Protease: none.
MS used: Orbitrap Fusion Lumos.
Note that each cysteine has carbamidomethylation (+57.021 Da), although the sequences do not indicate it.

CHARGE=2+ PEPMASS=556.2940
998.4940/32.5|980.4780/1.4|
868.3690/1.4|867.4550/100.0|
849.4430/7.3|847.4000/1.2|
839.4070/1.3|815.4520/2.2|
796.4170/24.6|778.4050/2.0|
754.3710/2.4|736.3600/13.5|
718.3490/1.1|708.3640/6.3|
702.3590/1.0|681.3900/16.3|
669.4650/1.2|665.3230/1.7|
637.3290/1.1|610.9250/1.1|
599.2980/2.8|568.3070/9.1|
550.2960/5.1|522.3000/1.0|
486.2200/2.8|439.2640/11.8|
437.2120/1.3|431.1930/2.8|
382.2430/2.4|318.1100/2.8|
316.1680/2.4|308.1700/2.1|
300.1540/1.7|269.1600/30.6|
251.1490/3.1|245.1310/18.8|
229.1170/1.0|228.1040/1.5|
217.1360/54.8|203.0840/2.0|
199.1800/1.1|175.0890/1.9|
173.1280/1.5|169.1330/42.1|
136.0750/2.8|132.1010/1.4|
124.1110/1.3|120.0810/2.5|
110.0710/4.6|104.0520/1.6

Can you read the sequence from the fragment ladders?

The precursor m/z of 556.2940 at charge 2+ translates to a neutral mass of 1110.573 Da.

y ladder (C-terminus first), start = water + proton (19.018):
y1 132.1010: +113.0832 = L/I
y2 269.1600: +137.0590 = H
y3 382.2430: +113.0830 = L/I
y4 439.2640: +57.0210 = G
y5 568.3070: +129.0430 = E
y6 681.3900: +113.0830 = L/I
y7 796.4170: +115.0270 = D
y8 867.4550: +71.0380 = A
y9 998.4940: +131.0390 = M
Delta mass, final y ion to intact peptide (MH+): 113.09 = L/I

b ladder, starting at 1.007 for a proton, read from the N-terminus:
b2 245.1310: +244.1237 = a gap consistent with F + P, or L/I + M
b3 316.1680: +71.0370 = A
b4 431.1930: +115.0250 = D
b? 980.4780: +549.2850 = residues left unassigned
MH+ minus water minus the last b ion: 113.09 = L/I

Peptide: LMADLEGLHL | calculated mass: 1110.574 Da. The steps do not tell L from I, so the letters chosen there are not shown by the ladders.

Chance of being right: 0.99
Annotated peaks: imm M 104.05 | imm H 110.07 | y1 132.10 | internal MA-CO 175.09 | internal MA 203.08 | a2 217.14 | internal DL 229.12 | b2 245.13 | y2-H2O 251.15 | y2 269.16 | internal ADL 300.15 | internal GLH 308.17 | b3 316.17 | internal MAD 318.11 | y3 382.24 | b4 431.19 | internal EGLH 437.21 | y4 439.26 | y5-H2O 550.30 | y5 568.31 | y6 681.39 | y7-H2O 778.41 | y7 796.42 | y8-H2O 849.44 | y8 867.46 | b9 980.48 | y9 998.49